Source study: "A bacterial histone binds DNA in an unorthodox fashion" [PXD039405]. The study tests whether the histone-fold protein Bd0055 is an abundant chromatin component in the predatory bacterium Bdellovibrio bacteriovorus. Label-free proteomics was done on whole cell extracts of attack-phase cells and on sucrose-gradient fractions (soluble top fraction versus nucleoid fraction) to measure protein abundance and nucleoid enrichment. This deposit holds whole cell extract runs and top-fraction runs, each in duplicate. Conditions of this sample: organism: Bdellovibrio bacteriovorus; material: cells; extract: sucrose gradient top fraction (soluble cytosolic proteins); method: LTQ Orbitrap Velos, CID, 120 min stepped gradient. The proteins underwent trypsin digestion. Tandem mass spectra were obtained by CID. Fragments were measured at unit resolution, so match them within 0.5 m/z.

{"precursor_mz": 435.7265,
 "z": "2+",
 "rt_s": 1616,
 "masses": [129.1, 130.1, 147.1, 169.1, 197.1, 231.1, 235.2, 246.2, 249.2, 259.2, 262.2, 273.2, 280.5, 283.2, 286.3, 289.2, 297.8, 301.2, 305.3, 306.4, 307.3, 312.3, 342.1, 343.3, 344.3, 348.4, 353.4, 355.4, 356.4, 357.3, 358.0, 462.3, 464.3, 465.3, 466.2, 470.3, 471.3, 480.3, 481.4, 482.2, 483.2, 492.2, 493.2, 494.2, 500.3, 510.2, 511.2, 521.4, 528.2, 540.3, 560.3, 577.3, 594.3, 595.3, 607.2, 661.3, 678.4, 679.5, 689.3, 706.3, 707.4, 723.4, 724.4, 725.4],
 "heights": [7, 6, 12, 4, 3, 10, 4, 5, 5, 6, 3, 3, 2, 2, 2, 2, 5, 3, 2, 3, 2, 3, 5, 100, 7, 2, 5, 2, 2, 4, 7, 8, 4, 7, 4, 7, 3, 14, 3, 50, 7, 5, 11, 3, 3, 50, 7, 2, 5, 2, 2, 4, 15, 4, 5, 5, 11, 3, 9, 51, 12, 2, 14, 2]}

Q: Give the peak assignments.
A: {"129.1": "y1-H2O", "147.1": "y1", "246.2": "y2", "249.2": "a2", "259.2": "b2-H2O", "343.3": "y3", "480.3": "y4", "481.4": "y4 13C", "510.2": "b4-H2O", "528.2": "b4", "577.3": "y5-NH3", "594.3": "y5", "595.3": "y5 13C", "607.2": "b5-H2O", "706.3": "b6-H2O", "724.4": "b6", "725.4": "b6 13C"}

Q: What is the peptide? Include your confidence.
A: EFNHPVK (secure)